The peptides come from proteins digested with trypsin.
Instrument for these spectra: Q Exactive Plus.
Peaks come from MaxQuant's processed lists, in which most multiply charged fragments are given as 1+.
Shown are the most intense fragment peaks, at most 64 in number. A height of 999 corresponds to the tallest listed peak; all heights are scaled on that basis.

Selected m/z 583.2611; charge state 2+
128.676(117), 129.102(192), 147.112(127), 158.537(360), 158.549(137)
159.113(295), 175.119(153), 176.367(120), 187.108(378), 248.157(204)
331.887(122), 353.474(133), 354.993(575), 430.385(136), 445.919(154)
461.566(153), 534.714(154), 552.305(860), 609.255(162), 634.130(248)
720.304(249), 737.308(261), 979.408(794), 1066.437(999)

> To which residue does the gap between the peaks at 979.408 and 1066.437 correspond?
The difference is 87.029, which corresponds to serine (S), residue mass 87.032.

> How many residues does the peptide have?
Length: 10 residues.

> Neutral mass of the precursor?
Take the m/z, subtract 1.00728, multiply what remains by 2, and you get 1164.508 Da.

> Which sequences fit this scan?
VSNQQDDMTK
Chance of being right: 99%

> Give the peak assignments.
147.112 is y1 +K, 248.157 is y2 +T, 609.255 is y5 +DDM, 737.308 is y6 +Q, 979.408 is y8 +NQ, 1066.437 is y9 +S, 187.108 is b2 +VS, 129.102 is y1-H2O, 159.113 is a2

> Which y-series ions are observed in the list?
y1, y2, y5, y6, y8 and y9.

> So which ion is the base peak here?
That peak, m/z 1066.437, is y9: the last 9 residues (SNQQDDMTK), charge 1+.